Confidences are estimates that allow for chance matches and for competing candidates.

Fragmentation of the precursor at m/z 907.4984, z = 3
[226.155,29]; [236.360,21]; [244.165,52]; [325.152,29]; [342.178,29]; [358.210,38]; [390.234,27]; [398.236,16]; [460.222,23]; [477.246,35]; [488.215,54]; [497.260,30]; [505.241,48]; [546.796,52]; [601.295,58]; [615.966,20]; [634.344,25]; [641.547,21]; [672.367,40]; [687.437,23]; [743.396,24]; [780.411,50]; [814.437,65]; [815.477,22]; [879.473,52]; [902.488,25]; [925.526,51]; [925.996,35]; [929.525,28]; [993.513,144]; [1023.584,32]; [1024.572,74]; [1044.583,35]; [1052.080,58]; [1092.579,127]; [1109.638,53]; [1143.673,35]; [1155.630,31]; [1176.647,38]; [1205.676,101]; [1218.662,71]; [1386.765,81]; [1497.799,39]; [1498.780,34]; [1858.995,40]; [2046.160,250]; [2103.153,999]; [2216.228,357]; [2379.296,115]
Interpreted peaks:
m/z 244.165: y2 +PK
m/z 358.210: y3 +N
m/z 672.367: y6 +SNI
m/z 743.396: y7 +A
m/z 814.437: y8 +A
m/z 1155.630: y11 +LDI
m/z 925.526: y17 2+
m/z 2046.160: y19 +PV
m/z 1023.584: y19 2+
m/z 2103.153: y20 +G
m/z 1052.080: y20 2+
m/z 2216.228: y21 +I
m/z 2379.296: y22 +Y
m/z 1218.662: y23 2+ +G
m/z 342.178: b4
m/z 505.241: b5 +Y
m/z 226.155: y2-H2O
m/z 325.152: b4-NH3
m/z 488.215: b5-NH3
m/z 601.295: b6-NH3
m/z 477.246: a5
Top candidate: GNIGYIGPVPERALQLDIAASNINPK - 0.90
Intensity explained: 66%
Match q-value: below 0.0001
Precursor neutral mass: 2719.473 Da
Order taken from the database: G1-I3, P8-V9, P10-Q15, L16-I18, S21-I23, P25-K26
Probable co-eluting peptide: RVVYDFVNVIQGDATLNQALIKDK (3+, m/z 907.17): y3 390.234, y6 687.437, b7 879.473, b8 993.513, b9 1092.579, y10 1143.673, y13 1386.765

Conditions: Material from Salmonella enterica subsp. enterica serovar Typhimurium str. 14028S was analysed. The study examines how Salmonella Typhimurium adapts its proteome to growth outside the host, combining nutrient-rich (LB) or minimal (PCN) medium with growth temperatures from 8 °C to 37 °C. Whole-cell lysates of wild-type cultures at late-log phase were analysed by label-free quantification, with three biological replicates per condition. Each lower temperature was compared with 37 °C in the same medium. Conditions of this sample: strain: 14028s (NCTC 12023); genotype: wild type; material: whole cell lysate; treatment: growth temperature 20 °C; medium: LB medium. Cleaved with trypsin. The instrument was Q Exactive.